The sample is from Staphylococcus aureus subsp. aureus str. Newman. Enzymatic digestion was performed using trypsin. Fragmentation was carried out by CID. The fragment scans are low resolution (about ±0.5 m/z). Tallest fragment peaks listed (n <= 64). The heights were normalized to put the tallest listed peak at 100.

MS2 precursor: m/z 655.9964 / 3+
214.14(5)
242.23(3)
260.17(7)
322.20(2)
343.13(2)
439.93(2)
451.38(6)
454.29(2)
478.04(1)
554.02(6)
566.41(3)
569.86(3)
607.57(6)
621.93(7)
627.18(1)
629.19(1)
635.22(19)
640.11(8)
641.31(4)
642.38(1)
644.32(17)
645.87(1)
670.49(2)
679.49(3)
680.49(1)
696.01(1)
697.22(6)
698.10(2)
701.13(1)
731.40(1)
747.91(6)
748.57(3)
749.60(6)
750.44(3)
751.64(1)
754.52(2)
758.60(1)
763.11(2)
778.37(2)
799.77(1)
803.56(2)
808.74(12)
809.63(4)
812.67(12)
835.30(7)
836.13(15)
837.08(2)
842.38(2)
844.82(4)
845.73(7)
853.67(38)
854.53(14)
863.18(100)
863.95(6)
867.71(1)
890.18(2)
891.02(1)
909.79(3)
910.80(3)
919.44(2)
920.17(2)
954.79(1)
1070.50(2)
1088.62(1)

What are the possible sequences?
(cam)-ALTETDGDIDKAIDYLR 0.85

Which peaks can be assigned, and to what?
* 451.38 = y3
* 566.41 = y4
* 679.49 = y5
* 554.02 = y9²⁺
* 640.11 = y11²⁺
* 697.22 = y12²⁺
* 747.91 = y13²⁺
* 812.67 = y14²⁺
* 863.18 = y15²⁺
* 242.23 = b2
* 644.32 = b12²⁺
* 842.38 = b8-H2O
* 635.22 = b12-H2O²⁺
* 214.14 = a2
* 680.49 = y5 iso1